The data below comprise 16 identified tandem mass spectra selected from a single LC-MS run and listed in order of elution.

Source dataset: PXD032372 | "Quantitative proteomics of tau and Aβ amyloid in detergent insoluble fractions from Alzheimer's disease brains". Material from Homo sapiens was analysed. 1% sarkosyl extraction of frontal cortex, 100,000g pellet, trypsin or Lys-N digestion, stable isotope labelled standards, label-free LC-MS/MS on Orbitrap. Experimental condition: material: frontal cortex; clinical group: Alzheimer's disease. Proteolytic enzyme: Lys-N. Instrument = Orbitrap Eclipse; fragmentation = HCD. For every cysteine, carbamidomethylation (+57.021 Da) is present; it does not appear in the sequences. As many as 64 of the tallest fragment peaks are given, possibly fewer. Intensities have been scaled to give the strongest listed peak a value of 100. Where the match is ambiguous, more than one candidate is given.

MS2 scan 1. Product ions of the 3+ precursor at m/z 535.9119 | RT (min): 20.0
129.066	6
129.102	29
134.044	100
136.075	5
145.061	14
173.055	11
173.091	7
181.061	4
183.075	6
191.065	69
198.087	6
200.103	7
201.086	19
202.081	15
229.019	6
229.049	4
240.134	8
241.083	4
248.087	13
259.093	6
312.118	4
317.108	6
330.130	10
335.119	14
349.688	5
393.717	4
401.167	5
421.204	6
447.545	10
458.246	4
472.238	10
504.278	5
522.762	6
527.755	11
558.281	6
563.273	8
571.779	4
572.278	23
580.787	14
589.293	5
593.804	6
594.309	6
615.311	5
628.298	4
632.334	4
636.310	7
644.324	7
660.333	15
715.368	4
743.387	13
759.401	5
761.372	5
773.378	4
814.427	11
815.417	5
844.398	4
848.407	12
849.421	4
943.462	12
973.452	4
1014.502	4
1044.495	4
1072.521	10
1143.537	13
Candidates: {"KEKEEVAEEAQSGGD": "99%"}
Elemental formula: C64H104N18O30; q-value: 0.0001; Residues whose order the peaks leave open: K1-E5
Marked peaks:
134.044 → y1
191.065 → y2
248.087 → y3
335.119 → y4
644.324 → b5
743.387 → b6
814.427 → b7
943.462 → b8
472.238 → b8²⁺
1072.521 → b9
1143.537 → b10
572.278 → b10²⁺
636.310 → b11²⁺
173.055 → y2-H2O
317.108 → y4-H2O
240.134 → b2-H2O
527.755 → b9-H2O²⁺
563.273 → b10-H2O²⁺
145.061 → int(SG)
173.091 → int(AE-CO)
183.075 → int(AE-H2O)
200.103 → int(AQ)
201.086 → int(AE)
202.081 → int(SGG)
241.083 → int(EE-H2O)
259.093 → int(EE)
312.118 → int(AEE-H2O)
330.130 → int(AEE)
401.167 → int(AEEA)
Looks chimeric with: KYEPAAVSEQGDKKG, 3+, precursor 536.27. Ions: b3 421.204, y5 504.278, b5 589.293, y6 632.334, b6 660.333, b7 759.401, y7 761.372, y8 848.407

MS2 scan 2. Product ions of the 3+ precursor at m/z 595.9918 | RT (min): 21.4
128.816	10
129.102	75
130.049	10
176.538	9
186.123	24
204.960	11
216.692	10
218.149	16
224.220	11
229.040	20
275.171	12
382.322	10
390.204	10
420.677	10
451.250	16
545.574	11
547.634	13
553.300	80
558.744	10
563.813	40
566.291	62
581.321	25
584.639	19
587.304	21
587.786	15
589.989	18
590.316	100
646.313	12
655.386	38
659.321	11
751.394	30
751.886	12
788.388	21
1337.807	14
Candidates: {"KRALADTENLRQRSQ": "90%"}
Elemental formula: C72H128N28O25; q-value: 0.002; Residues whose order the peaks leave open: K1-R2, A3-L4, A5-D6, T7-E8, N9-Q12, R13-Q15
Marked peaks:
390.204 → y3
451.250 → y7²⁺
566.291 → y9²⁺
659.321 → y11²⁺
751.394 → y13²⁺
655.386 → b6
130.049 → y1-NH3
589.989 → p-H2O³⁺
590.316 → p-NH3³⁺

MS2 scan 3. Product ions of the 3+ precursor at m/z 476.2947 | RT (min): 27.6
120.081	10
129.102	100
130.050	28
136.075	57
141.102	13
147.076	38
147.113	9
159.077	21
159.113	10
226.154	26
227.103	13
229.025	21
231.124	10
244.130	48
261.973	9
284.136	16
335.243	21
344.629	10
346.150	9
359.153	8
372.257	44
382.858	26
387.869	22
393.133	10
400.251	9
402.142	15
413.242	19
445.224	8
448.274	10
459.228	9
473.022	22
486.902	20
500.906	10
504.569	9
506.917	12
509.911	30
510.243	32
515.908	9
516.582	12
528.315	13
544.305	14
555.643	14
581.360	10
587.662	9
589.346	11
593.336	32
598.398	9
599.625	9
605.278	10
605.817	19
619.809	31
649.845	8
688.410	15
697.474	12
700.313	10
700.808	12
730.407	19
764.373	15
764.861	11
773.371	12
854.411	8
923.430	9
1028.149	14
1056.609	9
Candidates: {"KLRSIVSVGDPKK": "90%"}
Elemental formula: C63H115N19O18; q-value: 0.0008; Residues whose order the peaks leave open: K1-I5, S7-V8, G9-D10, P11-K12
Marked peaks:
147.113 → y1
372.257 → y3
544.305 → y5
730.407 → y7
598.398 → b5
697.474 → b6
528.315 → b10²⁺
129.102 → y1-H2O

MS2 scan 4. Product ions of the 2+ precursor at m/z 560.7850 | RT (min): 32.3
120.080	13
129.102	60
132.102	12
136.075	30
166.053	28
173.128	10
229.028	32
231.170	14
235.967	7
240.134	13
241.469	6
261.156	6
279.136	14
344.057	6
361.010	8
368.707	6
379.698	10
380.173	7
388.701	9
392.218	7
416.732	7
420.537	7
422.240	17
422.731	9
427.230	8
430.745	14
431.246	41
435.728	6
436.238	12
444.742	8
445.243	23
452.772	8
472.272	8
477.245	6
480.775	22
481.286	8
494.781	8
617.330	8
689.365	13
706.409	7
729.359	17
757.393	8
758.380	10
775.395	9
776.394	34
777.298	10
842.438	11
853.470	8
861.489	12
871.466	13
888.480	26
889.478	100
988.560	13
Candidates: {"KETNNAAIIM[+15.9949]": "90%"}
Elemental formula: C46H81N13O17S; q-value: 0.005; Residues whose order the peaks leave open: K1-A7
Marked peaks:
166.053 → y1
279.136 → y2
392.218 → y3
729.359 → b7
842.438 → b8
240.134 → b2-H2O

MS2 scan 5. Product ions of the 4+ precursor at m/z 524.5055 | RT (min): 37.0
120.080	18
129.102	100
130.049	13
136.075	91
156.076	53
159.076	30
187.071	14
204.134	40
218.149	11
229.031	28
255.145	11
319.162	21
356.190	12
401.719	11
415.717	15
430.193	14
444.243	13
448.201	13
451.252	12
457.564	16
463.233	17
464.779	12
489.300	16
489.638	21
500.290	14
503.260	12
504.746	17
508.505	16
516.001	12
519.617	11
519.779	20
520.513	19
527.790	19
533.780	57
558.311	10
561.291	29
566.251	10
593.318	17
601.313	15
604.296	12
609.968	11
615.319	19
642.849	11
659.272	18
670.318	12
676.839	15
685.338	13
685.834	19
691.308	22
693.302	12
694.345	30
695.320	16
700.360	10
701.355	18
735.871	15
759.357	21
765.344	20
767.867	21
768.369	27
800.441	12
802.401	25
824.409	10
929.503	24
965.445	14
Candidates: {"KRGQTCVVHYTGM[+15.9949]LEDGK": "99%"}
Elemental formula: C87H143N27O29S2; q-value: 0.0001; Residues whose order the peaks leave open: K1-V7, G17-K18
Marked peaks:
204.134 → y2
319.162 → y3
448.201 → y4
561.291 → y5
765.344 → y7
415.717 → b7²⁺
929.503 → b8
533.780 → b9²⁺
356.190 → b9³⁺
615.319 → b10²⁺
694.345 → b12²⁺
463.233 → b12³⁺
767.867 → b13²⁺
824.409 → b14²⁺
129.102 → y1-H2O
430.193 → y4-H2O
691.308 → y6-NH3
685.338 → b12-H2O²⁺
685.834 → b12-NH3²⁺
759.357 → b13-NH3²⁺
508.505 → p-CH4SO⁴⁺
136.075 → immonium Y
768.369 → b13²⁺+i

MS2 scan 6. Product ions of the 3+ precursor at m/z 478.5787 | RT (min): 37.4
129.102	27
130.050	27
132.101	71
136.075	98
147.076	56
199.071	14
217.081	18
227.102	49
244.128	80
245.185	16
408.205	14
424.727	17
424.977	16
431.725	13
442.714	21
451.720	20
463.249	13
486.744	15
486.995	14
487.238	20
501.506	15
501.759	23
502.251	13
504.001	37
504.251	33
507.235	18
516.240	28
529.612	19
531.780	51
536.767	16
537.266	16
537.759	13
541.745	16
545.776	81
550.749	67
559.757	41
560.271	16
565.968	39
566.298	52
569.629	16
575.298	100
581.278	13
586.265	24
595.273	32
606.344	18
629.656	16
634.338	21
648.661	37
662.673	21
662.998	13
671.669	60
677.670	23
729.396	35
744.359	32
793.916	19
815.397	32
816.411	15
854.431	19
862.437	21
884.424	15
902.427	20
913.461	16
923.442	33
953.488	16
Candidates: {"KRDTAGDASESALL": "99%"}
Elemental formula: C58H100N18O24; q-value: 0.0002; Residues whose order the peaks leave open: K1-D7
Marked peaks:
132.101 → y1
245.185 → y2
744.359 → b7
815.397 → b8
408.205 → b8²⁺
902.427 → b9
451.720 → b9²⁺
516.240 → b10²⁺
559.757 → b11²⁺
595.273 → b12²⁺
884.424 → b9-H2O
442.714 → b9-H2O²⁺
507.235 → b10-H2O²⁺
550.749 → b11-H2O²⁺
586.265 → b12-H2O²⁺

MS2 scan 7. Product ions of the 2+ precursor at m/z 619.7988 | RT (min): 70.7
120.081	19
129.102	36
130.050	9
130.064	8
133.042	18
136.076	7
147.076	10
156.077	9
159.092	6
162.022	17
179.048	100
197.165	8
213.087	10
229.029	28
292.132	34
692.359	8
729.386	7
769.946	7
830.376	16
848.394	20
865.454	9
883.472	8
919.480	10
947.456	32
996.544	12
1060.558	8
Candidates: {"KWLM[+15.9949]DGTVLC": "90%"}
Elemental formula: C54H87N13O16S2; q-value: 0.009; Residues whose order the peaks leave open: K1-T7
Marked peaks:
179.048 → y1
292.132 → y2
848.394 → b7
947.456 → b8
830.376 → b7-H2O
996.544 → b9-CH4SO
133.042 → immonium C(cam)
159.092 → immonium W

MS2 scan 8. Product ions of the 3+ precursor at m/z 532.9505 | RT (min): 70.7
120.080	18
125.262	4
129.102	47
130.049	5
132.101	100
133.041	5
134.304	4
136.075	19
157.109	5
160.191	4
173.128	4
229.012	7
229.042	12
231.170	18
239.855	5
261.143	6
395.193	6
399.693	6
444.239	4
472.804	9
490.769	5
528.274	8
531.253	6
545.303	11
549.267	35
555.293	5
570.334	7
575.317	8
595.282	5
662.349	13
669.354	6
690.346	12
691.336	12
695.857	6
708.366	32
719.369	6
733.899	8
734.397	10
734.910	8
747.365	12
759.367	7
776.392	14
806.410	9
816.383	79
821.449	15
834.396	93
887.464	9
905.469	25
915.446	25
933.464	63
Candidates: {"KSFADINLYREQI": "99%"}
Elemental formula: C72H113N19O22; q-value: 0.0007; Residues whose order the peaks leave open: K1-D5, R10-Q12
Marked peaks:
132.101 → y1
545.303 → y4
708.366 → y5
821.449 → y6
549.267 → b5
662.349 → b6
776.392 → b7
528.274 → y4-NH3
691.336 → y5-NH3
531.253 → b5-H2O
759.367 → b7-NH3
120.080 → immonium F
136.075 → immonium Y
Looks chimeric with: KLGFEDGSVL, 2+, precursor 532.78. Ions: y2 231.170, b5 575.317, b6 690.346, b7 747.365, b8 834.396, b9 933.464

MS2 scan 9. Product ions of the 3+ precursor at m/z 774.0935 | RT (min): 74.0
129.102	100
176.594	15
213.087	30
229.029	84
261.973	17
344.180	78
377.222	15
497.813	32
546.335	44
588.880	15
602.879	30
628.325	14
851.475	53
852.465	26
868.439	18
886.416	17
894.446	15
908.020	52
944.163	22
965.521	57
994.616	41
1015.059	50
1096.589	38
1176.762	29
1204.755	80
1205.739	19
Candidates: {"KYVDLGGSYVGPTQNRILRLA": "90%"}
Elemental formula: C104H170N30O30; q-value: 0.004; Residues whose order the peaks leave open: G6-R16, I17-A21
Marked peaks:
851.475 → y16²⁺
908.020 → y17²⁺
965.521 → y18²⁺
1015.059 → y19²⁺
1096.589 → y20²⁺
868.439 → b16²⁺

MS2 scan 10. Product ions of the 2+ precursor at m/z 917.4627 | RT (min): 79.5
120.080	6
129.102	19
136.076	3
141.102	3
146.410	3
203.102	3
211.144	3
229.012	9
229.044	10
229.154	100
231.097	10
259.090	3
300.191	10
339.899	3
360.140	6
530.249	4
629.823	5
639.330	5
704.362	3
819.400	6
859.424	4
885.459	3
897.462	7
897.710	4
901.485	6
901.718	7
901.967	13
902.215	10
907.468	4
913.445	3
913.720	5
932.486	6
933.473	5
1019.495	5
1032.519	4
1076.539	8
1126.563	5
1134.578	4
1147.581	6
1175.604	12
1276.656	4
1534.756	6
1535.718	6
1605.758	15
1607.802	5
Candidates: {"KVFSNGADLSGVTEEAPL": "99%"}
Elemental formula: C80H128N20O29; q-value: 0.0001; Residues whose order the peaks leave open: K1-A7, P17-L18
Marked peaks:
229.154 → y2
300.191 → y3
704.362 → b7
819.400 → b8
932.486 → b9
1019.495 → b10
1076.539 → b11
1175.604 → b12
1276.656 → b13
1534.756 → b15
1605.758 → b16
211.144 → b2-NH3
530.249 → b11-NH3²⁺
629.823 → b13-H2O²⁺
203.102 → int(TE-CO)
231.097 → int(TE)
259.090 → int(EE)
360.140 → int(TEE)
120.080 → immonium F

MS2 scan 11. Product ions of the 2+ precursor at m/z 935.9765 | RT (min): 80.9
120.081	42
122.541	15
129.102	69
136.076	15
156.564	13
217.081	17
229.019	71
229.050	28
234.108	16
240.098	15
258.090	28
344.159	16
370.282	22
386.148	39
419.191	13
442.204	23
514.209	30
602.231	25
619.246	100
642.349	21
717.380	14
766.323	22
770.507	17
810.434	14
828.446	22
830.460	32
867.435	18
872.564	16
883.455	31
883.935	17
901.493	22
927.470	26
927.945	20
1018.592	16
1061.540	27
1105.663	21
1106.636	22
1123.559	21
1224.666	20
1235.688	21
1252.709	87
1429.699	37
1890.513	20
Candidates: {"KKLPVGFTFSFPCQQS": "90%"}
Elemental formula: C87H131N21O23S; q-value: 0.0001; Residues whose order the peaks leave open: K1-L3, P4-F7, T8-F9, P12-Q14
Marked peaks:
234.108 → y2
619.246 → y5
766.323 → y6
370.282 → b3
770.507 → b7
1018.592 → b9
1252.709 → b11
883.455 → b15²⁺
217.081 → y2-NH3
344.159 → y3-H2O
602.231 → y5-NH3
1235.688 → b11-NH3
810.434 → b14-H2O²⁺
927.470 → p-NH3²⁺
258.090 → int(PC)
386.148 → int(PCQ)
514.209 → int(PCQQ)
120.081 → immonium F

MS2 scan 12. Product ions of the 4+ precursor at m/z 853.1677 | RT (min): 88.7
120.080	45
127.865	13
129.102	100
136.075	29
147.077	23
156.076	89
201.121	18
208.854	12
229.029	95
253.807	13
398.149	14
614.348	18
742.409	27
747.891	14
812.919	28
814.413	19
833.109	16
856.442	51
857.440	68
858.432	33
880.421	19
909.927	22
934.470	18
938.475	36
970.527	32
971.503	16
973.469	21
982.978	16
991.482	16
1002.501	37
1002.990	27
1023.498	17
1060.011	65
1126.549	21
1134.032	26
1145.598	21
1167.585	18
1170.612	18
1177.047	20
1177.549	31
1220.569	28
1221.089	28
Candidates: {"KLGESVQDLSSFDEYSSELKSGRLEWSPVH": "90%"}
Elemental formula: C150H229N39O52; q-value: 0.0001; Residues whose order the peaks leave open: K1-V6, S11-F12, E14-Y15, S17-K20, S21-V29
Marked peaks:
156.076 → y1
1167.585 → y10
812.919 → y14²⁺
856.442 → y15²⁺
1002.501 → y17²⁺
1060.011 → y18²⁺
1177.047 → y20²⁺
1220.569 → y21²⁺
614.348 → b6
742.409 → b7
857.440 → b8
970.527 → b9
201.121 → int(LS)
120.080 → immonium F
136.075 → immonium Y
1177.549 → y20²⁺+i

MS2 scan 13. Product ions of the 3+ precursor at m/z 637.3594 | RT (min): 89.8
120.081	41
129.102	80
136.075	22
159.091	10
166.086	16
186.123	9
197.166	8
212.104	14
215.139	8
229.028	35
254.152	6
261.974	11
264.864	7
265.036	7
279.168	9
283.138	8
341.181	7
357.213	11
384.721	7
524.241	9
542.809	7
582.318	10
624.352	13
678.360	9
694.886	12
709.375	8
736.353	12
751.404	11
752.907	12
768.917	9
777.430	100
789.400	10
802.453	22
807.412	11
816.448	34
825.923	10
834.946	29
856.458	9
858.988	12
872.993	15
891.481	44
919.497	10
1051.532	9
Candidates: {"KLDPITGRSRGFGFVLF": "90%"}
Elemental formula: C90H140N24O22; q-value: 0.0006; Residues whose order the peaks leave open: P4-F12, G13-V15
Marked peaks:
166.086 → y1
279.168 → y2
582.318 → y5
777.430 → y14²⁺
834.946 → y15²⁺
891.481 → y16²⁺
357.213 → b3
816.448 → b15²⁺
872.993 → b16²⁺
768.917 → y14-NH3²⁺
215.139 → int(IT)
120.081 → immonium F

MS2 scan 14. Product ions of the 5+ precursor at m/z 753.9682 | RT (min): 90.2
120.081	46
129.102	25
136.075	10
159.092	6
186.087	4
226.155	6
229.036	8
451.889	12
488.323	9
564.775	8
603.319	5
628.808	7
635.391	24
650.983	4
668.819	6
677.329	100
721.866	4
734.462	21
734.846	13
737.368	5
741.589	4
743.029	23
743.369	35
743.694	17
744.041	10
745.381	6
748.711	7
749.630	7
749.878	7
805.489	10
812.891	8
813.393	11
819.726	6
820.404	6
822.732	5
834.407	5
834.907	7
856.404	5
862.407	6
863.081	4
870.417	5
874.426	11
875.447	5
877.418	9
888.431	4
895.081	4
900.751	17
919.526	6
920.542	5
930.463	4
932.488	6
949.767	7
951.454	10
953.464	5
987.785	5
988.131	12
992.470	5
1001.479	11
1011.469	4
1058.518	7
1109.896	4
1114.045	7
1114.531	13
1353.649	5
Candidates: {"KFLVFVANFDENDPKTFEGVDPQTTSMRDVYR": "90%"}
Elemental formula: C169H253N43O53S; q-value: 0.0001; Residues whose order the peaks leave open: K1-V4, E11-D13, P14-K15, T16-F17, G19-V20, T24-R32
Marked peaks:
564.775 → y9²⁺
628.808 → y10²⁺
1353.649 → y11
677.329 → y11²⁺
451.889 → y11³⁺
734.846 → y12²⁺
812.891 → y14²⁺
877.418 → y15²⁺
1001.479 → y17²⁺
1114.045 → y19²⁺
743.029 → y19³⁺
862.407 → y22³⁺
900.751 → y23³⁺
949.767 → y24³⁺
987.785 → y25³⁺
1011.469 → y26³⁺
488.323 → b4
635.391 → b5
734.462 → b6
805.489 → b7
919.526 → b8
668.819 → y11-NH3²⁺
992.470 → y17-H2O²⁺
874.426 → b15-NH3²⁺
186.087 → int(AN)
226.155 → int(PK)
120.081 → immonium F
136.075 → immonium Y
743.369 → y19³⁺+i
813.393 → y14²⁺+i

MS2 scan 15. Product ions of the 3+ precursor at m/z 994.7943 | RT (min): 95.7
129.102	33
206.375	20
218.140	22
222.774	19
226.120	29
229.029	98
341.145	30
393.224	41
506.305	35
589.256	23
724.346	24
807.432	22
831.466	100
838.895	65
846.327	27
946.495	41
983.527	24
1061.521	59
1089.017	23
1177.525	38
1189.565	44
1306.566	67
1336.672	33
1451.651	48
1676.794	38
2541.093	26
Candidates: {"KDAAAEYDELAEPQDFQDDPDIIAFR": "90%"}
Elemental formula: C131H192N32O48; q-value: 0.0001; Residues whose order the peaks leave open: K1-A11, P13-Q14, P20-I22, A24-R26
Marked peaks:
393.224 → y3
506.305 → y4
831.466 → y7
946.495 → y8
1061.521 → y9
1189.565 → y10
1336.672 → y11
1451.651 → y12
1676.794 → y14
838.895 → y14²⁺
1177.525 → b11
1306.566 → b12
226.120 → b2-H2O
341.145 → int(PQD)

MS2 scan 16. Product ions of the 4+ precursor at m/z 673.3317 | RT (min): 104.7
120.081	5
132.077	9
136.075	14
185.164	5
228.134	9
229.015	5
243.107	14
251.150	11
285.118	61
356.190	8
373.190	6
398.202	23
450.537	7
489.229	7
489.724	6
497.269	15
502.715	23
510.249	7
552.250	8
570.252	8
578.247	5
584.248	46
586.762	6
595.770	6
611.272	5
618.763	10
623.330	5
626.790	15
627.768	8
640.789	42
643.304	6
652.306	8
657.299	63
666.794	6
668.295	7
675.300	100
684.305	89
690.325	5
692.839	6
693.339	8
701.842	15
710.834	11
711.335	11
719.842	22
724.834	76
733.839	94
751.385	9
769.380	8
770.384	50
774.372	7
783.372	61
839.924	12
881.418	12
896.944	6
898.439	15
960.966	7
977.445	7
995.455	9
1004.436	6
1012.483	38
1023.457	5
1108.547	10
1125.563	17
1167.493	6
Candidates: {"KRM[+15.9949]PCAEDYLSVVLNQLCVLHE": "99%"}
Elemental formula: C115H188N32O36S3; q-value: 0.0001; Residues whose order the peaks leave open: K1-D8, H21-E22
Marked peaks:
285.118 → y2
398.202 → y3
497.269 → y4
657.299 → y5
770.384 → y6
898.439 → y7
1012.483 → y8
1125.563 → y9
502.715 → b8²⁺
1167.493 → b9
584.248 → b9²⁺
640.789 → b10²⁺
684.305 → b11²⁺
733.839 → b12²⁺
783.372 → b13²⁺
896.944 → b15²⁺
960.966 → b16²⁺
881.418 → y7-NH3
995.455 → y8-NH3
1108.547 → y9-NH3
675.300 → b11-H2O²⁺
724.834 → b12-H2O²⁺
774.372 → b13-H2O²⁺
228.134 → int(LN)
243.107 → int(NQ)
251.150 → int(LH)
356.190 → int(LNQ)
373.190 → int(LCV)
510.249 → int(CVLH)
136.075 → immonium Y